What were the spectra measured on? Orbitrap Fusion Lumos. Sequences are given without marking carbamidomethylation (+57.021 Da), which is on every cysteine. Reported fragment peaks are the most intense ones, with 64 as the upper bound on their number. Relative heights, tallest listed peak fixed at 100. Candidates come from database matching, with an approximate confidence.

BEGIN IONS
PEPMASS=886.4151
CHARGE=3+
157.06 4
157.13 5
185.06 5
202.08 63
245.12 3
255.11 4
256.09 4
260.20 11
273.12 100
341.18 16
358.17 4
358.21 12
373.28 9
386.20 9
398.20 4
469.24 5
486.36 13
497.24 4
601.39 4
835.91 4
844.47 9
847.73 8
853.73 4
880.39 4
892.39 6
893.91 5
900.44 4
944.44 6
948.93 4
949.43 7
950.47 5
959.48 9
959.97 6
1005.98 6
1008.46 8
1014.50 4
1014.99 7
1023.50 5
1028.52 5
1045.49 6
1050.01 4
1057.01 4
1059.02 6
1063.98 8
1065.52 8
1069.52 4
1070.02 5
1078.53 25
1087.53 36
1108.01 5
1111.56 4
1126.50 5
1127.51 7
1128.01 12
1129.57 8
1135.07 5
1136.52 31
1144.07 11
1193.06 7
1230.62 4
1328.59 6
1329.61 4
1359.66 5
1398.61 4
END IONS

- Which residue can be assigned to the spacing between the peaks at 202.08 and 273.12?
  Gap 71.04: alanine (A), residue mass 71.04.

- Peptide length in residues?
  24 residues.

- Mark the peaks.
  y(2)	260.20
y(3)	373.28
y(4)	486.36
y(5)	601.39
y(7)	844.47
y(9)	1126.50
y(11)	1328.59
y(15)(2+)	893.91
y(17)(2+)	1008.46
y(19)(2+)	1108.01
y(20)(2+)	1136.52
y(21)(2+)	1193.06
b(2)	202.08
b(3)	273.12
b(4)	386.20
y(9)-H3PO4	1028.52
y(10)-H3PO4	1129.57
y(11)-H3PO4	1230.62
y(12)-H3PO4	1359.66
y(16)-H2O(2+)	948.93
y(16)-NH3(2+)	949.43
y(18)-H3PO4(2+)	1023.50
y(18)-NH3(2+)	1063.98
y(19)-H3PO4(2+)	1059.02
y(20)-H3PO4(2+)	1087.53
y(20)-H2O(2+)	1127.51
y(20)-NH3(2+)	1128.01
y(21)-H3PO4(2+)	1144.07
b(2)-NH3	185.06
b(3)-H2O	255.11
b(3)-NH3	256.09
b(6)-NH3	497.24
a(3)	245.12
a(4)	358.21
internal QTQ	358.17
y(11) isotope	1329.61

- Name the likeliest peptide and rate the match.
  SNAIGAQTQSNKETTS[Phospho]DNEDLLIK
Conf.: 95%
Competing matches: none found

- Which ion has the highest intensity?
  m/z 273.12 is identified as b(3), representing the first 3 residues (SNA), charge 1+.

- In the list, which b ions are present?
  b2, b3 and b4.

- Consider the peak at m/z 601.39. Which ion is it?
  m/z 601.39 is assigned as y(5), that is, the last 5 residues (DLLIK), charge 1+.